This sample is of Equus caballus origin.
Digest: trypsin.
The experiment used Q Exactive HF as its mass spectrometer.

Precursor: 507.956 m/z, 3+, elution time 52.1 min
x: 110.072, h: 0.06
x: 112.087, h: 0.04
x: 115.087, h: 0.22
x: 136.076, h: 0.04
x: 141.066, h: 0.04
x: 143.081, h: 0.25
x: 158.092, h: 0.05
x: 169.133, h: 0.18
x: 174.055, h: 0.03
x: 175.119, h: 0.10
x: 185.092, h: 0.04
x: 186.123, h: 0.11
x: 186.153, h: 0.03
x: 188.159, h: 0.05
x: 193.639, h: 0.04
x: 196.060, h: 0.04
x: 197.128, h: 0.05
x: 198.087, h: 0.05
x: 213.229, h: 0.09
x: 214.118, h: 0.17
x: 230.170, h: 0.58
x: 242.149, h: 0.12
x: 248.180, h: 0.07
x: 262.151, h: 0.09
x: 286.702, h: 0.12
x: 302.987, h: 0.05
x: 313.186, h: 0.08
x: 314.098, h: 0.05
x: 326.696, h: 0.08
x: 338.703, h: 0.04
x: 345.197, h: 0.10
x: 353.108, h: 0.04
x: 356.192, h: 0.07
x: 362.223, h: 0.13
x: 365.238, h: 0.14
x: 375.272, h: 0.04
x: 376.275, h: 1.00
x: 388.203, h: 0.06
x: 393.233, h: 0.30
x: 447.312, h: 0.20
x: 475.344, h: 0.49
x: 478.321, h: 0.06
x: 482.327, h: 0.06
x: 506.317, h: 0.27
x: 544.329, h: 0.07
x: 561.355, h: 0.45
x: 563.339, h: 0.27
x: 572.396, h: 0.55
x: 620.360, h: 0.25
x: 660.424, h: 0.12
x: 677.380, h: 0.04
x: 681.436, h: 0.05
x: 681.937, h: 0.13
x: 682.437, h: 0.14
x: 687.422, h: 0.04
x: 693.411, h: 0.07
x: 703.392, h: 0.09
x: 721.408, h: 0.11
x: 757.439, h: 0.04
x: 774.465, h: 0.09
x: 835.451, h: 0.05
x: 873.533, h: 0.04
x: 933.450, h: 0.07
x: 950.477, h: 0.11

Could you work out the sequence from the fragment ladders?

A precursor at m/z 507.956 with charge 3+ means a neutral mass of 1520.846 Da.

We read the y series from the C-terminus, starting from water plus a proton (19.018):
y1 376.275: +357.257 = K(+229.16)
y2 475.344: +99.069 = V
y3 572.396: +97.052 = P
y4 687.422: +115.026 = D
From: last y ion; to: whole peptide (MH+); difference: 834.43 = residues not identified by this step

b ions: N-terminus first, starting mass one proton (1.007):
b1 393.233: +392.226 = Y with the terminal +229.16
b2 506.317: +113.084 = L/I
b3 563.339: +57.022 = G
b4 620.360: +57.021 = G
b5 721.408: +101.048 = T
b6 835.451: +114.043 = N
b7 950.477: +115.026 = D
Last b ion to whole peptide (MH+, less water): 553.37 = residues not identified by this step

Peptide matched to the spectrum: (+229.16)-YLGGTNDPVK(+229.16), computed mass 1520.860 Da. The ladders do not distinguish L from I.

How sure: 98%
Labelled peaks:
| m/z | ion |
|---|---|
| 136.08 | imm Y |
| 169.13 | internal PV-28 |
| 197.13 | internal PV |
| 230.17 | cleaved tag |
| 286.70 | y3^2+ |
| 365.24 | a1 |
| 376.28 | y1 |
| 393.23 | b1 |
| 475.34 | y2 |
| 478.32 | a2 |
| 506.32 | b2 |
| 563.34 | b3 |
| 572.40 | y3 |
| 620.36 | b4 |
| 687.42 | y4 |
| 693.41 | a5 |
| 703.39 | b5-18 |
| 721.41 | b5 |
| 835.45 | b6 |
| 933.45 | b7-17 |
| 950.48 | b7 |